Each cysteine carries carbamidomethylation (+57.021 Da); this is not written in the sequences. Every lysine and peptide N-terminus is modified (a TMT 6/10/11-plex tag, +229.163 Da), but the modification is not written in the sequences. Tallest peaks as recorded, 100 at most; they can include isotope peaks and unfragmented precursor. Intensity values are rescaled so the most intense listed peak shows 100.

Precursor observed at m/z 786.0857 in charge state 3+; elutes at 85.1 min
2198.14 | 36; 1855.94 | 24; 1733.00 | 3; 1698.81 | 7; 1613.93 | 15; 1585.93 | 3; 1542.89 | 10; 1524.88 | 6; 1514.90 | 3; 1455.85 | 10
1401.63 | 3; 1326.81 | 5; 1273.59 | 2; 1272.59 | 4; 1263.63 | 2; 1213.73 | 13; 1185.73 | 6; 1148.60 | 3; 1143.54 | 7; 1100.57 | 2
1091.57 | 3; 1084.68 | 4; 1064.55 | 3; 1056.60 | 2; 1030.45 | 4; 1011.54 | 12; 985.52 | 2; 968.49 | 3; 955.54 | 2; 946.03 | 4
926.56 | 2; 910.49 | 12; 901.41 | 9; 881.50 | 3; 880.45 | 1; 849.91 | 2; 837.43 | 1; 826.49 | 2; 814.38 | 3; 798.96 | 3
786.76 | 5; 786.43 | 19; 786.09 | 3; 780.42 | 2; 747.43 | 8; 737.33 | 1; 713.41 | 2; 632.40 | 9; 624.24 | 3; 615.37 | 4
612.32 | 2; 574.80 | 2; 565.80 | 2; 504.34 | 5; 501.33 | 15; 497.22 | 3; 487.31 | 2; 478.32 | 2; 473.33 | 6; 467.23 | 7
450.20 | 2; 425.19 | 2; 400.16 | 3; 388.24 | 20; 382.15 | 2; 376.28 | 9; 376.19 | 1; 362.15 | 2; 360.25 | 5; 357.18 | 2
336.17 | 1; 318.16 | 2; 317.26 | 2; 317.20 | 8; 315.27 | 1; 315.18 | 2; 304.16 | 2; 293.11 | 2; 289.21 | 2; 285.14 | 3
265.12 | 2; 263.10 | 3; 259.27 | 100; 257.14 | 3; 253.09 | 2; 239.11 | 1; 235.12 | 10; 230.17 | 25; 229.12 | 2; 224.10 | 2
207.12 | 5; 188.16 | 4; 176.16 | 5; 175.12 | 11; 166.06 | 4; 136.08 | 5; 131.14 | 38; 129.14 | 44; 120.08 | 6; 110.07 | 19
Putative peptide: SALPKEELESAFEYER (prob. 99%)
Modified residues: only the fixed ones; Elemental formula: C100[13C]8H168N22[15N]2O34; Precursor error: -0.5 ppm; Cleavages seen: 13 of 15; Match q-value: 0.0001; Protein's organism: Bacillus subtilis
Labelled peaks: imm(F) at 120.08; tag reporter at 129.14; tag reporter at 131.14; imm(Y) at 136.08; y1 at 175.12; tag ion at 230.17; a1 at 289.21; y2 at 304.16; b1 at 317.20; a2 at 360.25; b2 at 388.24; y3-NH3 at 450.20; y3 at 467.23; a3 at 473.33; b5^2 at 478.32; b3 at 501.33; internal PKEE at 713.41; parent-NH3^3 at 780.42; parent^3 at 786.09; b11-NH3^2 at 798.96; y6 at 814.38; internal PKEEL at 826.49; y7 at 901.41; internal PKEELE at 955.54; y15-H2O^2 at 1011.54; y8 at 1030.45; b6 at 1084.68; b15^2 at 1091.57; y9 at 1143.54; a7 at 1185.73; b7 at 1213.73; y10 at 1272.59; y10 isotope at 1273.59; b8 at 1326.81; y11 at 1401.63; b9 at 1455.85; a10 at 1514.90; b10-H2O at 1524.88; b10 at 1542.89; a11 at 1585.93; b11 at 1613.93; y13 at 1855.94

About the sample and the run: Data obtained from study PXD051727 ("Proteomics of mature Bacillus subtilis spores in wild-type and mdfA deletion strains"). Species: Bacillus subtilis PY79. Recorded for this sample: strain: PY79; material: mature spores; extract: high pH reversed-phase peptide fraction; fraction: 3. The enzyme used for digestion was trypsin. The data come from Orbitrap Fusion.